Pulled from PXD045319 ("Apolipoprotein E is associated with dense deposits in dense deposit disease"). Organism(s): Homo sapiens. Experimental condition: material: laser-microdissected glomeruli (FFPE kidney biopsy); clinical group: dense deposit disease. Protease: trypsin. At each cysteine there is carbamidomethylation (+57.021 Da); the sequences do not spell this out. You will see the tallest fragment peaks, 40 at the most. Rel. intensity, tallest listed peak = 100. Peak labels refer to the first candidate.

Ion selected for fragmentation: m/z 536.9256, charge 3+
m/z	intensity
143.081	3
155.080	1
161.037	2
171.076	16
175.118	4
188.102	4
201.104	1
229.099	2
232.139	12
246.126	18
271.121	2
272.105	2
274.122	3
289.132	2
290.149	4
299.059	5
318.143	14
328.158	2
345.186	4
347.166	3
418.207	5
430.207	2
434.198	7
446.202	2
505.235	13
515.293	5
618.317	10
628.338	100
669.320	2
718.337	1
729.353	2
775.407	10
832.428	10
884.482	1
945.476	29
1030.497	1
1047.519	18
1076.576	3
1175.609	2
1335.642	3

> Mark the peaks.
175.118 (y1), 232.139 (y2), 246.126 (a2), 274.122 (b2), 347.166 (y3), 430.207 (int PGFQ), 434.198 (y4), 505.235 (y5), 618.317 (y6), 729.353 (y7-NH3), 1030.497 (y10-NH3), 1047.519 (y10), 1175.609 (y11), 1335.642 (y12)

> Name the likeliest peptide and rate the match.
CICKPGFQLASDGR
Probability correct: 0.99